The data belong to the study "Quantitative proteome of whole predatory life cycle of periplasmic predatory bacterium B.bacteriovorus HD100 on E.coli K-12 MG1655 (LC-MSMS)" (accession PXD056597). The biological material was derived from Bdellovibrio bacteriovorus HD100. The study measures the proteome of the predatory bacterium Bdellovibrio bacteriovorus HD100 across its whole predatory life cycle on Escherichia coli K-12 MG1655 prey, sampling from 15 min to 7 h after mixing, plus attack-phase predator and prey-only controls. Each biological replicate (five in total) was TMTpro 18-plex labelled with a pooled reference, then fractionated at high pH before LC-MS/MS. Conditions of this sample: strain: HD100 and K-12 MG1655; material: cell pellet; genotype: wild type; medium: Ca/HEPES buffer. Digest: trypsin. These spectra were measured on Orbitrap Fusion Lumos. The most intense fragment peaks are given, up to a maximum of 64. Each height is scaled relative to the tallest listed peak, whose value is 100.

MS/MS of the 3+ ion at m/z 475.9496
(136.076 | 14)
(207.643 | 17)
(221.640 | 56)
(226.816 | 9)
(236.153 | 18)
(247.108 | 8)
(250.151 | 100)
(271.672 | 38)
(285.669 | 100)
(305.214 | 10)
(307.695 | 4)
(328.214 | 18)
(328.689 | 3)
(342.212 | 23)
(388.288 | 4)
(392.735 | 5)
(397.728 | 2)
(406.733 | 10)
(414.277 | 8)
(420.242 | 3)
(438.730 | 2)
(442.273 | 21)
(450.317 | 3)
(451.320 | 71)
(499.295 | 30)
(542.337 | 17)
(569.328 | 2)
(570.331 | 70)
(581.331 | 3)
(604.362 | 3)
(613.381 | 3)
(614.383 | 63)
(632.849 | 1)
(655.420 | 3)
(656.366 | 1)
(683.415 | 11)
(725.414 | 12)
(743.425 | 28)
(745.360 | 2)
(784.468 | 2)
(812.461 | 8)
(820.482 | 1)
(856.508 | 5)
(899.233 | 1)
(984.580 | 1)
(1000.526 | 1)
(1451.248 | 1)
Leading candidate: (+304.21)-HGALEYK(+304.21) [very strong]
Precursor mass error: -0.2 ppm
Backbone bonds with an ion: 6 of 6
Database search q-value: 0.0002
Source protein: RNA signal recognition particle (ybaA, Q6MH99)
Location: 34-40
Observed mass: 1424.827 Da
Order taken from the database: none
What each peak is: 451.320 (y1), 614.383 (y2), 307.695 (y2++), 743.425 (y3), 856.508 (y4), 442.273 (b1), 221.640 (b1++), 499.295 (b2), 250.151 (b2++), 570.331 (b3), 285.669 (b3++), 683.415 (b4), 342.212 (b4++), 812.461 (b5), 406.733 (b5++), 725.414 (y3-H2O), 420.242 (y4-NH3++), 397.728 (b5-H2O++), 414.277 (a1), 542.337 (a3), 655.420 (a4), 784.468 (a5), 136.076 (immonium Y), 305.214 (cleaved tag)